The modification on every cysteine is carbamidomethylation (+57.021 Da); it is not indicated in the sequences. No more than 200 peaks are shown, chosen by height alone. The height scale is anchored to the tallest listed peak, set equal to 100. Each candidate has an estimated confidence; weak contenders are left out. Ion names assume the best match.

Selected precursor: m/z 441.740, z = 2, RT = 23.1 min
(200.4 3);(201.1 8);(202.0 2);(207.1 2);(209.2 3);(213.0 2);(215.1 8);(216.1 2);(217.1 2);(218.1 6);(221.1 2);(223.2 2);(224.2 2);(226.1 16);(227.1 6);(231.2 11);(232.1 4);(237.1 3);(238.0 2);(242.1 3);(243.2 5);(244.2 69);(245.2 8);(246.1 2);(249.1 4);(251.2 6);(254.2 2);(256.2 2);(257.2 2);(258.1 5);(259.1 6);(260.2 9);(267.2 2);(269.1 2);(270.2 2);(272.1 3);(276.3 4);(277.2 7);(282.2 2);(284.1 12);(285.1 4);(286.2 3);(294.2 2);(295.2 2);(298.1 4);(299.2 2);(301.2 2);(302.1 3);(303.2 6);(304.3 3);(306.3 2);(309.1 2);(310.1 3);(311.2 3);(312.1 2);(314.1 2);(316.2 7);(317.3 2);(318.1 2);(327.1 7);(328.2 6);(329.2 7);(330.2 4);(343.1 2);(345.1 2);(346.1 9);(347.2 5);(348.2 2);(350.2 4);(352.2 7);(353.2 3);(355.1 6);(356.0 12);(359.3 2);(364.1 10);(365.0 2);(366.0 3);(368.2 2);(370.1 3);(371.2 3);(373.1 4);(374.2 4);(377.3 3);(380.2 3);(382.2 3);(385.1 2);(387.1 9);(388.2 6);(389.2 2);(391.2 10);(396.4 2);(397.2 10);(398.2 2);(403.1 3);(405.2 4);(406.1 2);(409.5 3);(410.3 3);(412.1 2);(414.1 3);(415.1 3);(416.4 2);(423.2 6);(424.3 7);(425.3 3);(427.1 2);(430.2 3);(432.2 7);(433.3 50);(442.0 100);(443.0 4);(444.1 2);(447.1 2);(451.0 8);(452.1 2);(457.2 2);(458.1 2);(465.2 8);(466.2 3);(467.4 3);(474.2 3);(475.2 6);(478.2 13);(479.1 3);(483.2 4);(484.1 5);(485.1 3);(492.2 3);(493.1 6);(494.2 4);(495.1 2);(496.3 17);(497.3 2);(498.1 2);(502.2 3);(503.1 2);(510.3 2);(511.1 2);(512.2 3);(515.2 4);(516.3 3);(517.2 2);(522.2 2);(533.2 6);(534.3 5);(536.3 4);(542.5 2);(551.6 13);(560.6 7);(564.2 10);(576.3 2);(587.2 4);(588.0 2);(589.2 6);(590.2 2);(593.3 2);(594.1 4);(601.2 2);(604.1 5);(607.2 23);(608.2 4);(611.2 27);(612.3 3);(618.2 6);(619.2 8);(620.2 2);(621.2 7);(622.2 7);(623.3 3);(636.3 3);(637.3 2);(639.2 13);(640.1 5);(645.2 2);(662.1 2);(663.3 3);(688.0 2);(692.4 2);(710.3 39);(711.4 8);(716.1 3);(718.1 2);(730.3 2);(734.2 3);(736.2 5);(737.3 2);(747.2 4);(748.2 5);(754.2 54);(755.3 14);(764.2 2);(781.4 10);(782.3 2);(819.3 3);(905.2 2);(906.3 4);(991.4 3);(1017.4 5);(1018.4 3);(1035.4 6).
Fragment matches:
* 226.1 = y2-H2O
* 244.2 = y2
* 259.1 = b2-NH3
* 387.1 = b3-H2O
* 391.2 = y3
* 405.2 = b3
* 474.2 = b4-H2O
* 475.2 = b4-NH3
* 478.2 = y4
* 479.1 = y4 iso1
* 492.2 = b4
* 589.2 = y5-H2O
* 607.2 = y5
* 608.2 = y5 iso1
* 611.2 = a5
* 621.2 = b5-H2O
* 622.2 = b5-NH3
* 623.3 = b5-NH3 iso1
* 639.2 = b5
* 640.1 = b5 iso1
* 754.2 = y6
* 755.3 = y6 iso1
Top candidate: KFESFPK - very strong
Formula: C43H63N9O11
Monoisotopic mass: 881.4647 Da
Explained intensity: 26%
Protein match: Uncharacterized protein (zpbU, S5DQ55)
Protein positions: 10-16
Taxon: Bacillus subtilis
Measured neutral mass: 881.465 Da
Order not fixed by the main ion series: P6-K7

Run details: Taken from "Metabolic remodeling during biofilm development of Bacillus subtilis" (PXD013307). Organism: Bacillus subtilis subsp. subtilis NCIB 3610 = ATCC 6051 = DSM 10. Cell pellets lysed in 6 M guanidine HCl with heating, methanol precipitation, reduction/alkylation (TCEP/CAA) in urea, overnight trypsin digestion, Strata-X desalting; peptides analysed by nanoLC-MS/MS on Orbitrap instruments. Experimental condition: strain: NCIB 3610; material: pellicle biofilm cells; time: 32 h. enzyme=trypsin. The fragments were produced by HCD. Fragment tolerance: 0.5 m/z.